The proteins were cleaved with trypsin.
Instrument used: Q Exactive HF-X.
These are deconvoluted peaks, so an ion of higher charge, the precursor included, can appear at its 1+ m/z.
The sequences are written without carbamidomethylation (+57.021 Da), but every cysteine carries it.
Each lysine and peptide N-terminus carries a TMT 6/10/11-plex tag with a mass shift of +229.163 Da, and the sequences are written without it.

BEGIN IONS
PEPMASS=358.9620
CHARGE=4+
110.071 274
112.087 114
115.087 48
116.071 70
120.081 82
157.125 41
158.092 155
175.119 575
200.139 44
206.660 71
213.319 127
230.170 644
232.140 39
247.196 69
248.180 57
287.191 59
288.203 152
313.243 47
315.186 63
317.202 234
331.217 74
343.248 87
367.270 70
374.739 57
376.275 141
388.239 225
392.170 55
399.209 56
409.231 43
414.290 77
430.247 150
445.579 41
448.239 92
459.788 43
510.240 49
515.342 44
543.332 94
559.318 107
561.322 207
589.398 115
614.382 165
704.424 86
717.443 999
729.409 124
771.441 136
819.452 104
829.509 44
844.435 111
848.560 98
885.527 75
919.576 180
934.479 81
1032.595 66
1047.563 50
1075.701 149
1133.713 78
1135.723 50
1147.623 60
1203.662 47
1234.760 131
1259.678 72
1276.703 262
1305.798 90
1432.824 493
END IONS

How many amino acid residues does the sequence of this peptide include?
Peptide length = 8 residues.

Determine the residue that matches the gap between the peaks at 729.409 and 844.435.
Difference 115.026, in line with aspartate (D) (residue mass 115.027).

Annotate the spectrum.
230.170 (intact tag) | 175.119 (y1) | 1432.824 (precursor) | 614.382 (b3) | 158.092 (y1-NH3) | 729.409 (b4) | 589.398 (y3) | 112.087 (Imm-R-NH3) | 844.435 (b5) | 819.452 (y5) | 704.424 (y4) | 934.479 (y6) | 1047.563 (y7) | 232.140 (y2)

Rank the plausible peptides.
1) RIDDDKGR (confidence 99%)

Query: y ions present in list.
y1, y2, y3, y4, y5, y6 and y7.